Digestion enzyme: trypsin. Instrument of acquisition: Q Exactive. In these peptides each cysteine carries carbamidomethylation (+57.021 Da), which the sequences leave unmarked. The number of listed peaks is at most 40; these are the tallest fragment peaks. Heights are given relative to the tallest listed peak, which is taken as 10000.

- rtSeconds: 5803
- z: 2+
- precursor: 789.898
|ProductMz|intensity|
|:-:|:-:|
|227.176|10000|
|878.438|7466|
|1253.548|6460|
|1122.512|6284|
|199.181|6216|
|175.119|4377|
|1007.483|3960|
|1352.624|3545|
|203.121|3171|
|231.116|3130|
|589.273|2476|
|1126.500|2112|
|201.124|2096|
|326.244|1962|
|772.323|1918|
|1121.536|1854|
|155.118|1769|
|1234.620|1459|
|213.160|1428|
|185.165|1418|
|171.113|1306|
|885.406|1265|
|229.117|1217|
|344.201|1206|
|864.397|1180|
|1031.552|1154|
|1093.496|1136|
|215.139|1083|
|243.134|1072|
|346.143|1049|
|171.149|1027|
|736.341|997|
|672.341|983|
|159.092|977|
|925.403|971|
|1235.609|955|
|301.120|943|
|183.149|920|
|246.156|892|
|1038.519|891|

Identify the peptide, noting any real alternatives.
ILVMDEPTNYLDR (0.99)

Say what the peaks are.
175.119 y1; 185.165 internal LV-28; 199.181 a2; 201.124 internal LD-28; 203.121 internal VM-28; 213.160 internal LV; 227.176 b2; 229.117 internal LD; 231.116 internal VM; 326.244 b3; 344.201 internal LVM; 346.143 internal VMD; 878.438 y7; 1007.483 y8; 1122.512 y9; 1253.548 y10; 1352.624 y11